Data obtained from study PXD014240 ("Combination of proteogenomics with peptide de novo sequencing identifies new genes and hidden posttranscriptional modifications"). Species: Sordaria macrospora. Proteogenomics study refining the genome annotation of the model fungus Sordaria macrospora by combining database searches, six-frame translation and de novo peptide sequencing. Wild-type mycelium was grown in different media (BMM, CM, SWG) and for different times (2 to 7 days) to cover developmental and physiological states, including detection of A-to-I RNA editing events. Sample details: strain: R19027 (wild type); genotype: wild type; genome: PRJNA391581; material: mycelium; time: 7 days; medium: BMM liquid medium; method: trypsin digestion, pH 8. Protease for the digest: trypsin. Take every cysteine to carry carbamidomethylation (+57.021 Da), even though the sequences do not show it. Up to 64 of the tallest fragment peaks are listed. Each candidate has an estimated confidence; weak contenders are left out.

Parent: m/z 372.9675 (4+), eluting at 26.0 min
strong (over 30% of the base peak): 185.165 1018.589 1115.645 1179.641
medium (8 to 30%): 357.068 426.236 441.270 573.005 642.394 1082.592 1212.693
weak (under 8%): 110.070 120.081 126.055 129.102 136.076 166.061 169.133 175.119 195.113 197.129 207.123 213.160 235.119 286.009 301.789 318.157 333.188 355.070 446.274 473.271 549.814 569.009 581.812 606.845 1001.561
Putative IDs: {"LVPPHM[Oxidation]RPVLASR": "very high"}
PTMs: oxidation on M6
Chemical formula: C66H113N21O16S
Calculated monoisotopic mass: 1487.8395 Da
Matched intensity: 82%
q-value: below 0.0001
Measured neutral mass: 1487.841 Da
Order not shown by the fragments: L1-V2, M6-R7, P8-V9, A11-S12
Annotated peaks:
- Imm-H, 110.070
- y1, 175.119
- a2, 185.165
- b2, 213.160
- y3, 333.188
- y11+++, 426.236
- y8-CH4SO++, 441.270
- y4, 446.274
- y8++, 473.271
- y10-NH3++, 581.812
- y6, 642.394
- y9-CH4SO, 1018.589
- y9, 1082.592
- y10-CH4SO, 1115.645
- y10, 1179.641
- y11-CH4SO, 1212.693